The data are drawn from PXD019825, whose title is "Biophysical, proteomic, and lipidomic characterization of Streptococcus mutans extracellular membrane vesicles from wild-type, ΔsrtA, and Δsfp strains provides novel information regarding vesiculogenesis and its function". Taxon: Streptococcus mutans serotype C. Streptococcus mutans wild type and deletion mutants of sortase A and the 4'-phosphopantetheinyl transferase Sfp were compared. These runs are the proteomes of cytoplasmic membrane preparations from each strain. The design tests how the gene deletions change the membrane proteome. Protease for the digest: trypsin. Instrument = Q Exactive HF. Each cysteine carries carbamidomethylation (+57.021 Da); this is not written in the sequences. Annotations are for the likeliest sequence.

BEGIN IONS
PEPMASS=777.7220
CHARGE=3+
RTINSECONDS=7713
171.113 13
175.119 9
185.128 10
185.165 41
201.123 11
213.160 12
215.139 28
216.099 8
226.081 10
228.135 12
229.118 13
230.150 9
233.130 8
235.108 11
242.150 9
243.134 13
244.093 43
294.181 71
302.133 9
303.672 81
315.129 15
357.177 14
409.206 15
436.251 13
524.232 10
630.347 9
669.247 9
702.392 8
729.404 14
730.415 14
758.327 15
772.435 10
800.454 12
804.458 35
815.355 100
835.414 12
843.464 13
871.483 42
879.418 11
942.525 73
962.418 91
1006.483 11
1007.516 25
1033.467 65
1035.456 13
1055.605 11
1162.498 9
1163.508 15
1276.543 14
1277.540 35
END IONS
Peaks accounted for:
| m/z | ion |
|---|---|
| 171.113 | internal VA |
| 185.128 | internal AI |
| 201.123 | internal VT |
| 216.099 | internal NE-CO |
| 226.081 | internal NE-H2O |
| 228.135 | internal IN |
| 229.118 | internal EV |
| 230.150 | b2 |
| 235.108 | internal SF |
| 242.150 | b5-H2O(2+) |
| 244.093 | internal NE |
| 294.181 | y2 |
| 302.133 | internal TAE |
| 315.129 | internal NEA |
| 357.177 | internal INE |
| 409.206 | y3 |
| 436.251 | b9(2+) |
| 524.232 | y4 |
| 630.347 | b6 |
| 729.404 | b7 |
| 758.327 | y6 |
| 800.454 | b8 |
| 815.355 | y7 |
| 871.483 | b9 |
| 942.525 | b10 |
| 962.418 | y8 |
| 1033.467 | y9 |
| 1055.605 | b11 |
| 1162.498 | y10 |
| 1276.543 | y11 |
Interpretation: TKVTAEVAAAINEAFGSFDDFK [99%]
Chemical formula: C105H159N25O35 | Theoretical neutral mass: 2330.1430 Da | Precursor mass error: +0.5 ppm | Intensity explained: 65% | Backbone bonds with an ion: 15 of 21 | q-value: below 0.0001 | Measured neutral mass: 2330.144 Da | Residues whose order the peaks leave open: T1-K2, V3-E6, S17-F18, F21-K22